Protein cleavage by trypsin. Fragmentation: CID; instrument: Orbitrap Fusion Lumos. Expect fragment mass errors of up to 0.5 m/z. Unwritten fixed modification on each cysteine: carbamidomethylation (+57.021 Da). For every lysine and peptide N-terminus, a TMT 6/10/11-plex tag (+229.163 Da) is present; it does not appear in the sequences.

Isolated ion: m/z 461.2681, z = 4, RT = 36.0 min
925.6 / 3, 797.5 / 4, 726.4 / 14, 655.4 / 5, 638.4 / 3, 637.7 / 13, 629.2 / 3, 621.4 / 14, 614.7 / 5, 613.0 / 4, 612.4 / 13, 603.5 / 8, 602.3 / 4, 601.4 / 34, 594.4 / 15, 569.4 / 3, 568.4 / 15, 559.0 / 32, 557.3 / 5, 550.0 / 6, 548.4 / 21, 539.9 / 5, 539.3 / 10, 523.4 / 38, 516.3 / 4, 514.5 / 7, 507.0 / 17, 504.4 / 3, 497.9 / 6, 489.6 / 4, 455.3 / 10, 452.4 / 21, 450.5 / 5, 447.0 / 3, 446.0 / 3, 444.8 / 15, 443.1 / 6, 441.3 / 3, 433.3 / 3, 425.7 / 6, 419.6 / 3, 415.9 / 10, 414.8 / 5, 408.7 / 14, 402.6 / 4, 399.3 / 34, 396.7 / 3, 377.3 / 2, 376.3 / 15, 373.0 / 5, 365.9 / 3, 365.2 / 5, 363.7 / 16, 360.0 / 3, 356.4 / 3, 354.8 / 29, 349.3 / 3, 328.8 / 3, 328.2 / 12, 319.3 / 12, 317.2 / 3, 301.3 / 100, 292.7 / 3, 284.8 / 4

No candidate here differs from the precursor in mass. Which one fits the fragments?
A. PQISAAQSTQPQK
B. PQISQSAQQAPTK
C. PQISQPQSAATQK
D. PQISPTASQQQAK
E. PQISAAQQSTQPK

Choice A (PQISAAQSTQPQK). How many b and y ions does each candidate match? 16 for A, 6 for B, 7 for C, 8 for D and 13 for E.

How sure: 0.99
Peak annotations: 376.3 y1+ +K, 504.4 y2+ +Q, 601.4 y3+ +P, 301.3 y3++, 415.9 y5++ +TQ, 523.4 y7++ +QS, 559.0 y8++ +A, 594.4 y9++ +A, 637.7 y10++ +S, 455.3 b2+ +PQ, 568.4 b3+ +I, 655.4 b4+ +S, 328.2 b4++, 726.4 b5+ +A, 363.7 b5++, 797.5 b6+ +A, 399.3 b6++, 925.6 b7+ +Q, 507.0 b8++ +S, 557.3 b9++ +T, 621.4 b10++ +Q, 548.4 b9-H2O++, 612.4 b10-H2O++, 377.3 y1+ iso1, 569.4 b3+ iso1, 602.3 y3+ iso1